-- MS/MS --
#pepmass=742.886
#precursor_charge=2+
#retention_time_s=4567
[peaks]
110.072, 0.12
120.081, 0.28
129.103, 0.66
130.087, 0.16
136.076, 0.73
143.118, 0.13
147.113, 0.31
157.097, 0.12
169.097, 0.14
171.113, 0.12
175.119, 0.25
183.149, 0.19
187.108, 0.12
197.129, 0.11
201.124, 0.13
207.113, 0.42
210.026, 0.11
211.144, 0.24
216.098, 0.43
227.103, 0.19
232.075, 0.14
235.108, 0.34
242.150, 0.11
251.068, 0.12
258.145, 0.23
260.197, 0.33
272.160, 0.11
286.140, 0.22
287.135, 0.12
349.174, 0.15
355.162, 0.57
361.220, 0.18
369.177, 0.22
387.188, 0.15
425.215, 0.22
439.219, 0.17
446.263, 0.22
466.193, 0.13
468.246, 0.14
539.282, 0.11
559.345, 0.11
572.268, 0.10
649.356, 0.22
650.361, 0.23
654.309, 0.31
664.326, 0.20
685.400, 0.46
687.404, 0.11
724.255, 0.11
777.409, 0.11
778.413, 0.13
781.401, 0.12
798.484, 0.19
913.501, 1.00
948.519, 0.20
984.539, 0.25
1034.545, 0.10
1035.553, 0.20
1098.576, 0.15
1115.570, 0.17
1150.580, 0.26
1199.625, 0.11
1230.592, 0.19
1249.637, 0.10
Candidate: DGITNAPEQIADLK, probability 0.99
Modified residues: none
Calculated monoisotopic mass: 1483.7518 Da
Matched intensity: 40%
Observed mass: 1483.757 Da
Residues whose order the peaks leave open: D1-I3, P7-E8, A11-D12
Peak identities: 147.113 (y1); 260.197 (y2); 446.263 (y4); 559.345 (y5); 687.404 (y6); 913.501 (y8); 984.539 (y9); 1098.576 (y10); 1199.625 (y11); 286.140 (b3); 387.188 (b4); 572.268 (b6); 129.103 (y1-H2O); 130.087 (y1-NH3); 369.177 (b4-H2O); 258.145 (a3); 272.160 (int GIT); 287.135 (int TNA); 355.162 (int PEQ); 468.246 (int PEQI); 539.282 (int PEQIA); 654.309 (int PEQIAD)

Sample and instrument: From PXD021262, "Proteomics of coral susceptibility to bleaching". Protein cleavage by trypsin. Note that the data were acquired on Q Exactive with HCD fragmentation.